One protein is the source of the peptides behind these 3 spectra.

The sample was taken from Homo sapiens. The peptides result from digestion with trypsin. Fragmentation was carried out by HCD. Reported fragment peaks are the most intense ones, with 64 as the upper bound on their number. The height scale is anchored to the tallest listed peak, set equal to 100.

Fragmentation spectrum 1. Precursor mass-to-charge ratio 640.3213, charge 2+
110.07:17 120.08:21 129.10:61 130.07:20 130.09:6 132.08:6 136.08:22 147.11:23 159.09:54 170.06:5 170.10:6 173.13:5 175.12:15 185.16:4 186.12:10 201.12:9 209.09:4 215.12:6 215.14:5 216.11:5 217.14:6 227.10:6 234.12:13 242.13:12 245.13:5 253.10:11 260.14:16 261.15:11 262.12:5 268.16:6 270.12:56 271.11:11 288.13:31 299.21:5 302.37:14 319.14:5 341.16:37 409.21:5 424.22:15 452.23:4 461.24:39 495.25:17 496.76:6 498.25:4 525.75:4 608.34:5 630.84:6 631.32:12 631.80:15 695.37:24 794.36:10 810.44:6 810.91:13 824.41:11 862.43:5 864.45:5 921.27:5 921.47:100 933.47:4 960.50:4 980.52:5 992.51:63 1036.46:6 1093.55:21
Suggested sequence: WTAPESLAYNK
Assignment confidence: 99%
Competing matches: n/a
Fragment annotation: 129.10: y1-H2O | 130.09: y1-NH3 | 136.08: immonium Y | 147.11: y1 | 159.09: immonium W | 173.13: int(SL-CO) | 201.12: int(SL) | 209.09: int(PE-H2O) | 227.10: int(PE) | 260.14: a2 | 261.15: y2 | 270.12: b2-H2O | 288.13: b2 | 341.16: b3-H2O | 424.22: y3 | 452.23: y8-H2O^2+ | 461.24: y8^2+ | 495.25: y4 | 496.76: y9^2+ | 608.34: y5 | 631.32: precursor-H2O^2+ | 631.80: precursor-NH3^2+ | 695.37: y6 | 824.41: y7 | 921.47: y8 | 992.51: y9 | 1093.55: y10

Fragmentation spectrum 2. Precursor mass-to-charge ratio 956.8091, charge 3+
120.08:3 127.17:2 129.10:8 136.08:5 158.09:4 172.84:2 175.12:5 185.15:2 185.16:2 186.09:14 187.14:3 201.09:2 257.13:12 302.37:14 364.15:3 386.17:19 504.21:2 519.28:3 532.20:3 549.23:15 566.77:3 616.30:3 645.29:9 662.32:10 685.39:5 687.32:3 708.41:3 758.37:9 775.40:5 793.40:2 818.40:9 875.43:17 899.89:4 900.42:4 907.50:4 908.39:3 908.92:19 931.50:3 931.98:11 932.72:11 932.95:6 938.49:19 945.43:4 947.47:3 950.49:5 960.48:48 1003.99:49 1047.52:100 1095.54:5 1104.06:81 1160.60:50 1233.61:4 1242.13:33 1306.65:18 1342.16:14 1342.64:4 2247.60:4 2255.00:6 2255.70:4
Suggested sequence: NAAEYLLSSGINGSFLVRESESSPGQR
Assignment confidence: 99%
Competing matches: n/a
Fragment annotation: 120.08: immonium F | 136.08: immonium Y | 158.09: a2 | 175.12: y1 | 186.09: b2 | 201.09: int(AE) | 257.13: b3 | 364.15: int(AEY) | 386.17: b4 | 519.28: int(EYLL) | 532.20: b5-NH3 | 549.23: b5 | 566.77: y10^2+ | 616.30: y11^2+ | 645.29: b6-NH3 | 662.32: b6 | 758.37: b7-NH3 | 775.40: b7 | 818.40: y15^2+ | 875.43: y16^2+ | 931.98: y17^2+ | 938.49: b18-NH3^2+ | 960.48: y18^2+ | 1003.99: y19^2+ | 1047.52: y20^2+ | 1095.54: y21-NH3^2+ | 1104.06: y21^2+ | 1160.60: y22^2+ | 1233.61: b12 | 1242.13: y23^2+ | 1306.65: y24^2+ | 1342.16: y25^2+

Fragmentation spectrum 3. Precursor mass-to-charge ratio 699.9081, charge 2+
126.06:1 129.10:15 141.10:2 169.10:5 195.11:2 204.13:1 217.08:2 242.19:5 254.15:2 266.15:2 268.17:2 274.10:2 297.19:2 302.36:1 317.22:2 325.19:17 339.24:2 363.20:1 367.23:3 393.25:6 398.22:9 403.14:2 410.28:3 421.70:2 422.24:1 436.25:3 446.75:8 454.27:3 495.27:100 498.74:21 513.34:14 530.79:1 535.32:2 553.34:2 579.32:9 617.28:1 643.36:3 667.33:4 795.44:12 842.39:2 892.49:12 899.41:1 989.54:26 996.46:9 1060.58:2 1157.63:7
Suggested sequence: LKPAPPPPPAASAGK
Assignment confidence: 99%
Competing matches: n/a
Fragment annotation: 129.10: y1-H2O | 141.10: int(PA-CO) | 169.10: int(PA) | 195.11: int(PP) | 204.13: y2 | 242.19: b2 | 266.15: int(PAP) | 297.19: int(KPA) | 339.24: b3 | 363.20: int(PAPP) | 393.25: b4-NH3 | 398.22: y9^2+ | 410.28: b4 | 446.75: y10^2+ | 495.27: y11^2+ | 530.79: y12^2+ | 579.32: y13^2+ | 643.36: y14^2+ | 795.44: y9 | 892.49: y10 | 989.54: y11 | 1060.58: y12 | 1157.63: y13

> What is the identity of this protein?
Tyrosine-protein kinase ABL1 (ABL1, P00519).

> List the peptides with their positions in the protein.
NAAEYLLSSGINGSFLVRESESSPGQR (135-161), WTAPESLAYNK (405-415), LKPAPPPPPAASAGK (895-909).

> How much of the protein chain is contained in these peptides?
A total of 53 of 1130 residues (5%).